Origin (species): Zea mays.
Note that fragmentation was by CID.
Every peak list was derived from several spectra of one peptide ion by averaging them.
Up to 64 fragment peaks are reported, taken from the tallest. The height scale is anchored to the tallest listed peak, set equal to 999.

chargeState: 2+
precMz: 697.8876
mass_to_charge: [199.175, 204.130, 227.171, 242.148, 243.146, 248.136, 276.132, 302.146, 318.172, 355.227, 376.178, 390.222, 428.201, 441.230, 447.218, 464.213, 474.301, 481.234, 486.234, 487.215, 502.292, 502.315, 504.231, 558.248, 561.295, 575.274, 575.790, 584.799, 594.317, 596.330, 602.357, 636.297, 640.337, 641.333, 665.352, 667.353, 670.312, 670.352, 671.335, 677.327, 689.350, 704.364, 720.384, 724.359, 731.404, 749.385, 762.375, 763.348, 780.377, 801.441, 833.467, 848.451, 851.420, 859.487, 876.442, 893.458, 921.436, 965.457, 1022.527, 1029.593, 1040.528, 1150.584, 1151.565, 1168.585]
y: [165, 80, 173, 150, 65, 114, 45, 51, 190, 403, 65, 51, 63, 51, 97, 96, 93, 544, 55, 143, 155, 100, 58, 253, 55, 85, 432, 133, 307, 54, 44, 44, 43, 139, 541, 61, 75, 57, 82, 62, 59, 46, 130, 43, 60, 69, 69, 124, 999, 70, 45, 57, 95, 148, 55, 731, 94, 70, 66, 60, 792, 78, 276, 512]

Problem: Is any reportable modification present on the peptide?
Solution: No modifications to list.

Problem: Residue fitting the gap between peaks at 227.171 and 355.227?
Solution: Peak-to-peak difference 128.056; matches glutamine (Q), residue mass 128.059.

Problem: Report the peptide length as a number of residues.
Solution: Peptide length = 12 residues.

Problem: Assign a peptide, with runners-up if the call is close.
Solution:
- IIQFLDALYNGK (0.99)

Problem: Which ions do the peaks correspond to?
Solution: 199.175 a2, 204.130 y2, 227.171 b2, 242.148 int IQ, 248.136 int QF-CO, 276.132 int QF, 318.172 y3, 355.227 b3, 376.178 int FLD, 447.218 int FLDA, 464.213 y4-NH3, 474.301 a4, 481.234 y4, 502.292 b4, 504.231 int QFLD, 575.790 y10-H2O++, 584.799 y10++, 594.317 y5, 641.333 y11++, 665.352 y6, 762.375 y7-H2O, 763.348 y7-NH3, 780.377 y7, 801.441 b7, 876.442 y8-NH3, 893.458 y8, 1022.527 y9-H2O, 1040.528 y9, 1150.584 y10-H2O, 1151.565 y10-NH3, 1168.585 y10